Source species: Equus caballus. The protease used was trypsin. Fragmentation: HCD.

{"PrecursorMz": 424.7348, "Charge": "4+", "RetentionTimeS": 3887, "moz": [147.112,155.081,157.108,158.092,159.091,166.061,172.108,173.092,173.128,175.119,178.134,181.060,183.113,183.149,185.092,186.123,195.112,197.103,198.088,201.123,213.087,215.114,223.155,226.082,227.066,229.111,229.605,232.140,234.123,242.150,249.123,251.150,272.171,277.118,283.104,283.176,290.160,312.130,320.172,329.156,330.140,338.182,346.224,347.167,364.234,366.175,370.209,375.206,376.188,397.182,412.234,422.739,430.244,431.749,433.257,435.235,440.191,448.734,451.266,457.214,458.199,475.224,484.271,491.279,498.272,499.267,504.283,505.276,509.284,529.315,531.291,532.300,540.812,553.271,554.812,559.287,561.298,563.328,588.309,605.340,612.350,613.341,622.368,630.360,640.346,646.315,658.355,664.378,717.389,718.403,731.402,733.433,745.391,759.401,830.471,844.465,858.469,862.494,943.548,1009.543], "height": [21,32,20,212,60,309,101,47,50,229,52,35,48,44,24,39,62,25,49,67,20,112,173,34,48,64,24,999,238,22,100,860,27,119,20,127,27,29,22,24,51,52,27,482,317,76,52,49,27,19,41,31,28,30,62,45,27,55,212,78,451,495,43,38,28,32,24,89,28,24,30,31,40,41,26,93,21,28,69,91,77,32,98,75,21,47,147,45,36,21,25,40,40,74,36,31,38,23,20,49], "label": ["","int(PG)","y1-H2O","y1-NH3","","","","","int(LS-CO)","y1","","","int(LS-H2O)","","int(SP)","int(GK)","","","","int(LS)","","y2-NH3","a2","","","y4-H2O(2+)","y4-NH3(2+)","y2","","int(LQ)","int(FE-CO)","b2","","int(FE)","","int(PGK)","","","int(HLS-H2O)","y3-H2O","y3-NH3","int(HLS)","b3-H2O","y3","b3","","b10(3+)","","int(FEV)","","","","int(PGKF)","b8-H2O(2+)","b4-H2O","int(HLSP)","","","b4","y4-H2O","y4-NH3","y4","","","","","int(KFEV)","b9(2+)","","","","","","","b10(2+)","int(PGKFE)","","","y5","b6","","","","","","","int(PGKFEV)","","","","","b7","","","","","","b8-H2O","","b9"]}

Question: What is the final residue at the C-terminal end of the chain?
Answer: Arginine, symbol R.

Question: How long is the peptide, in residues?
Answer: The peptide has 15 residues.

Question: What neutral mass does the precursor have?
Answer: The value is 1694.910 Da, the product of (m/z − 1.00728) and 4.

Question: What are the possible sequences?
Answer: IHLSPGKFEVLQDGR, probability 99%

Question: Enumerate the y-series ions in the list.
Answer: y1, y2, y3, y4 and y5.